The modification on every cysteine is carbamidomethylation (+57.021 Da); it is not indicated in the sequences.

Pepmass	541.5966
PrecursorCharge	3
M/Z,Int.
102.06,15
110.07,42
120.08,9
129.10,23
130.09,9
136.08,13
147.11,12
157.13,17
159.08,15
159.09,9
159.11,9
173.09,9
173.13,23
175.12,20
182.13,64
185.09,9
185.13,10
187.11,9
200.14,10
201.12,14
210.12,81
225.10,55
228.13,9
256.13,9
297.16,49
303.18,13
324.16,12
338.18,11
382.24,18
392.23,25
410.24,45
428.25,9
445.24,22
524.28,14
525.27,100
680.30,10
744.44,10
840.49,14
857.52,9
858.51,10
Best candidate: RT[+79.9663]GEELLSDNRPR
Assignment confidence: firm
PTMs: phosphorylation on T2
Formula: C62H108N23O26P
Intensity explained: 36%
Measured neutral mass: 1621.768 Da
Stretches of unproven order: R1-T2, G3-E4, E5-L6, S8-N10, R11-P12
Peak annotations: y1 at 175.12; y3 at 428.25; y6 at 744.44; y7 at 857.52; b2 at 338.18; b4 at 524.28; y1-H2O at 157.13; y4-NH3 at 525.27; b3-H3PO4 at 297.16; a1 at 129.10; y3-H2O or y10+++ at 410.24

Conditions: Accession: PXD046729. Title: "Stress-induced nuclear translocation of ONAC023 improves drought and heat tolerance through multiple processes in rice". The sample under study is from Oryza sativa. Recorded for this sample: strain: Zhonghua 11 (japonica); material: seedlings; extract: anti-FLAG immunoprecipitation, in-gel trypsin digest. The spectra were recorded on LTQ Orbitrap Velos. Low-resolution MS/MS; allow 0.5 m/z on fragment masses.